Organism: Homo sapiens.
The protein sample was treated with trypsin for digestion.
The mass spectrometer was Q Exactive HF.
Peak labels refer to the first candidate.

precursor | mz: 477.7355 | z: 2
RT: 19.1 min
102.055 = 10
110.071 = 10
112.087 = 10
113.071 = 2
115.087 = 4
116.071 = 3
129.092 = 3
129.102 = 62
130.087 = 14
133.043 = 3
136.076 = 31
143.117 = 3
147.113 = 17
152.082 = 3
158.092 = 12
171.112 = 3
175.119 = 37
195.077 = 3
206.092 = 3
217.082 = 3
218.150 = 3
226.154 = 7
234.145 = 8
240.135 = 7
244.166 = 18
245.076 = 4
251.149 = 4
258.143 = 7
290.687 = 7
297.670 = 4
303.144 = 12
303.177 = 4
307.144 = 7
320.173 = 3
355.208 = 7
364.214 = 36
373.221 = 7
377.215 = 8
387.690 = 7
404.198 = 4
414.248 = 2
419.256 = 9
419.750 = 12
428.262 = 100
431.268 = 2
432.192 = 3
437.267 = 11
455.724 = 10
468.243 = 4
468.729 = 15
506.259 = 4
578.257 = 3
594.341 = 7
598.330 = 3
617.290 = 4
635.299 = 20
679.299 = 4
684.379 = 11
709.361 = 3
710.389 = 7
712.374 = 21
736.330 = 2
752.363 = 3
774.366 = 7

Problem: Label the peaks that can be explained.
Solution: 102.055 -> E immonium | 112.087 -> R-NH3 immonium | 136.076 -> Y immonium | 158.092 -> y1-NH3 | 175.119 -> y1 | 303.144 -> b2-NH3 | 320.173 -> b2 | 377.215 -> y3 | 387.690 -> y6-NH3(2+) | 432.192 -> b3-NH3 | 468.729 -> prec-H2O(2+) | 506.259 -> y4 | 578.257 -> b4 | 617.290 -> y5-H2O | 635.299 -> y5 | 679.299 -> b5 | 774.366 -> y6-NH3

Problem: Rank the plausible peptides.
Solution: YREETTR
Confidence: confident, 99%

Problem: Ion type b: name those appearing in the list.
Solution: b2, b4 and b5.

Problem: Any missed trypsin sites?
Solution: 1 skipped, after R2.

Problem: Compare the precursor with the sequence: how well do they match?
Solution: Calc. m/z 477.7356, error -0.2 ppm.